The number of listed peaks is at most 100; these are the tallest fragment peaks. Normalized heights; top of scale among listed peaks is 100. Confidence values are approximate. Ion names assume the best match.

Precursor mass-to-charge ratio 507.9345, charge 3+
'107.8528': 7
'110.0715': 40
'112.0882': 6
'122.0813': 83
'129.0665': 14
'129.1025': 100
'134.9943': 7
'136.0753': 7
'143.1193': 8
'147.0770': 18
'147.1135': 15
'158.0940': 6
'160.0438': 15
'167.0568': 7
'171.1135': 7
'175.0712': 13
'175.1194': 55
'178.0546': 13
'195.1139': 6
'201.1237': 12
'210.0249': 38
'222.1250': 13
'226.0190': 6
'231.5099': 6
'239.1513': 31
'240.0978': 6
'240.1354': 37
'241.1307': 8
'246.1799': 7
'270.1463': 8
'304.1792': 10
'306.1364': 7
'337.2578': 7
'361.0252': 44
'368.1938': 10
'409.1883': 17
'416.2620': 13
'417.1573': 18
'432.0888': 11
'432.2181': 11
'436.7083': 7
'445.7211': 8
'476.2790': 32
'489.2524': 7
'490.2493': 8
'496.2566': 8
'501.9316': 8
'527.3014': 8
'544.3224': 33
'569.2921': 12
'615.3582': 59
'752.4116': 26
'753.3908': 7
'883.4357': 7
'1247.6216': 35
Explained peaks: 110.0715 = imm(H), 112.0882 = imm(R-NH3), 158.0940 = y1-NH3, 175.1194 = y1, 239.1513 = b2-H2O, 240.1354 = b2-NH3, 368.1938 = b3-NH3, 416.2620 = y3, 496.2566 = b4-H2O, 501.9316 = precursor-H2O+++, 544.3224 = y4, 569.2921 = y9++, 615.3582 = y5, 752.4116 = y6, 1247.6216 = y10-H2O
Assignment: QKQEQQHAQLQR - 0.99
Modified residues: none
Molecular formula: C62H104N24O21
Error: +0.6 ppm
Share of listed intensity explained: 37%
Bonds covered: 6 of 11
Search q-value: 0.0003
From protein: Epsin-2 (ENT2, Q05785)

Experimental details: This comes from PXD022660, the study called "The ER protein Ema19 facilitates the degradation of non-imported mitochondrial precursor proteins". Organisms in this study: Chlamydomonas reinhardtii and Saccharomyces cerevisiae. The study asks how the ER membrane protein Ema19 affects the fate of mitochondrial precursor proteins that fail to be imported in yeast. Sample conditions: material: cell lysate; medium: full medium with 2% glucose; extract: GFP-Trap co-immunoprecipitation, on-bead tryptic digest. The peptides result from digestion with trypsin. Analysis was carried out on Q Exactive HF. Note that fragments of known charge are reported as if singly charged.